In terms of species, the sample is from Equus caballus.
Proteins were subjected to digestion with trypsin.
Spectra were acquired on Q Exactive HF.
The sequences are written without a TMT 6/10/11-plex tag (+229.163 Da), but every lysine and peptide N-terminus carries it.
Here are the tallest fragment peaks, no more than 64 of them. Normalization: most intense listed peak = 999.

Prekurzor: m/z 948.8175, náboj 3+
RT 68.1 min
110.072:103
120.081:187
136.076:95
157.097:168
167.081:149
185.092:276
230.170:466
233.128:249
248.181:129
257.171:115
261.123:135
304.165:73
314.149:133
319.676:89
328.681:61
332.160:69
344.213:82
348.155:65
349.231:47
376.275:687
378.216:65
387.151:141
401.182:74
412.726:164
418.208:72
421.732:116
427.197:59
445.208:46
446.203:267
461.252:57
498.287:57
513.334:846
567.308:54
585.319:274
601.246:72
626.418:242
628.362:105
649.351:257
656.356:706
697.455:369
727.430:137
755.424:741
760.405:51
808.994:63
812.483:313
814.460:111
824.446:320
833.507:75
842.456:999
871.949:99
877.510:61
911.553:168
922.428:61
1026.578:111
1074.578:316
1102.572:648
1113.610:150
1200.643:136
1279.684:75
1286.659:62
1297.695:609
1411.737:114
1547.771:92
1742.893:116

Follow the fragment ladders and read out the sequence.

The precursor is at m/z 948.8175, its charge is 3+, and its neutral mass is 2843.431 Da.

y ladder, starting at 19.018 for water plus a proton, read from the C-terminus:
y1 376.275: +357.257 = K(+229.16)
y2 513.334: +137.059 = H
y3 626.418: +113.084 = L/I
y4 697.455: +71.037 = A
y5 812.483: +115.028 = D
y6 911.553: +99.070 = V
y7 1026.578: +115.025 = D
y8 1113.610: +87.032 = S
y9 1200.643: +87.033 = S
y10 1297.695: +97.052 = P
y11 1411.737: +114.042 = N
y ion 1742.893: +331.156 = unidentified residues
Delta mass, final y ion to intact peptide (MH+): 1101.54 = unidentified residues

b series read N-terminus first; origin at a proton (1.007):
b ion 344.213: +343.206 = perhaps N, or G + G, after taking off the terminal +229.16
b ion 498.287: +154.074 = tentatively G + P, order unknown
b ion 585.319: +87.032 = S
b ion 656.356: +71.037 = A
b ion 755.424: +99.068 = V
b ion 842.456: +87.032 = S
b ion 1102.572: +260.116 = tentatively L/I + M(+15.99), or P + Y, order unknown
b ion 1286.659: +184.087 = tentatively P + S, order unknown
b ion 1547.771: +261.112 = tentatively F + N, order unknown

b 1286.659 plus y 1411.737 differs from the neutral mass plus two protons by 147.05 = F

Result: [343.206][154.074]SAVS[260.116][184.087]FNPSSDVDALHK, incomplete where a mass is shown. Mass does not tell L from I, so L stands for either.

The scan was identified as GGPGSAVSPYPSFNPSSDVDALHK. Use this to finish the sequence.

(tmt)-GG accounts for the 343.206 gap (calc. 343.206).
PG accounts for the 154.074 gap (calc. 154.074).
PY accounts for the 260.116 gap (calc. 260.116).
PS accounts for the 184.087 gap (calc. 184.085).
Peptide mass: 2843.450 Da (calculated).

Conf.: confident, 99%
Matched peaks: 110.072 (imm(H)); 120.081 (imm(F)); 136.076 (imm(Y)); 157.097 (internal-SP-28); 167.081 (internal-SP-18); 185.092 (internal-SP); 230.170 (cleaved tag); 233.128 (internal-PY-28); 257.171 (y2(2+)); 261.123 (internal-PY); 314.149 (internal-PSF-18); 332.160 (internal-PSF); 344.213 (b2); 348.155 (internal-SPY); 349.231 (y4(2+)); 376.275 (y1); 387.151 (internal-PSSD); 445.208 (internal-SPYP); 446.203 (internal-PSFN); 498.287 (b4); 513.334 (y2); 567.308 (b5-18); 585.319 (b5); 601.246 (internal-PSSDVD); 626.418 (y3); 628.362 (a6); 649.351 (y10(2+)); 656.356 (b6); 697.455 (y4); 727.430 (a7); 755.424 (b7); 812.483 (y5); 814.460 (a8); 824.446 (b8-18); 842.456 (b8); 871.949 (y14(2+)); 911.553 (y6); 1026.578 (y7); 1074.578 (a10); 1102.572 (b10); 1113.610 (y8); 1200.643 (y9); 1286.659 (b12); 1297.695 (y10); 1411.737 (y11); 1547.771 (b14); 1742.893 (y14)